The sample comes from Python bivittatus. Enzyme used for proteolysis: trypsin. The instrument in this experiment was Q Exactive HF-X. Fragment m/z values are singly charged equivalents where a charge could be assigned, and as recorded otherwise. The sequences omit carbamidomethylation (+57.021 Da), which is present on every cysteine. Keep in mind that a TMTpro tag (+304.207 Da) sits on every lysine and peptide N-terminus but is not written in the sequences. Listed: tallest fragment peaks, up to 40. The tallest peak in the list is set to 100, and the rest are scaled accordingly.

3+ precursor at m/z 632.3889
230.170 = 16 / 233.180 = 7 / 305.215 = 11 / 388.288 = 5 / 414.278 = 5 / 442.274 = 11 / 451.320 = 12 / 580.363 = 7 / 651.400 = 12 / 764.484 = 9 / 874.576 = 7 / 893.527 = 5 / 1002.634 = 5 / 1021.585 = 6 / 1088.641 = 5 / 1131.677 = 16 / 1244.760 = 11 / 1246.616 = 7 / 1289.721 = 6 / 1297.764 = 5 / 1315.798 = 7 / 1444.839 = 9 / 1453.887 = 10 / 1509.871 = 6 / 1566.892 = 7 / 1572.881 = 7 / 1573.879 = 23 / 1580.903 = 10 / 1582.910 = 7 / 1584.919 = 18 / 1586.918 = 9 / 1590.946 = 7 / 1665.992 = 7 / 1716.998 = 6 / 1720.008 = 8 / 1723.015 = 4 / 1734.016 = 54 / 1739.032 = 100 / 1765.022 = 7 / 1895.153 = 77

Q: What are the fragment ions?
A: 1895.153 is parent; 1131.677 is b4; 651.400 is y3; 451.320 is y1; 305.215 is intact tag; 1244.760 is b5; 442.274 is b1; 1453.887 is y7; 764.484 is y4; 1444.839 is b7; 1315.798 is b6; 580.363 is y2; 874.576 is b2; 1021.585 is y6; 1002.634 is b3; 414.278 is a1; 893.527 is y5

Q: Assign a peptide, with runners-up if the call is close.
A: HKQELAEK (0.99)

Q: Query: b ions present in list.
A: b1, b2, b3, b4, b5, b6 and b7.

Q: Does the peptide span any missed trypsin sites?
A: Yes: after K2 (1 in all).